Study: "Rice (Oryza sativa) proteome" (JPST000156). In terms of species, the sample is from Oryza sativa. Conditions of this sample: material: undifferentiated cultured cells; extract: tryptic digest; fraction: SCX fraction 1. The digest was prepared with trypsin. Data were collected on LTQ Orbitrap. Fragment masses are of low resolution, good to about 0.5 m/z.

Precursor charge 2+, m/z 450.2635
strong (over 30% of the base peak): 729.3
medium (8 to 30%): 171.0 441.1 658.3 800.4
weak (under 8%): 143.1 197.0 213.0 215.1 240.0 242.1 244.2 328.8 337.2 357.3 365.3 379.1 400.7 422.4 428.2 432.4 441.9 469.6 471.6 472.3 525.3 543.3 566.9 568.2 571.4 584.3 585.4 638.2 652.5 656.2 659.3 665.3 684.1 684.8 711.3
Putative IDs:
1) VAASVDLPK 99%
Modifications: none | Elemental formula: C40H70N10O13 | Calculated monoisotopic mass: 898.5124 Da | Precursor mass error: +0.1 ppm | Backbone bonds with an ion: 7 of 8 | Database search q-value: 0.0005 | Measured neutral mass: 898.512 Da
Matched peaks:
143.1 → a(2)
171.0 → b(2)
242.1 → b(3)
244.2 → y(2)
357.3 → y(3)
365.3 → y(7)++
428.2 → b(5)
441.1 → p-H2O++
472.3 → y(4)
543.3 → b(6)
571.4 → y(5)
638.2 → b(7)-H2O
656.2 → b(7)
658.3 → y(6)
659.3 → y(6) isotope
729.3 → y(7)
800.4 → y(8)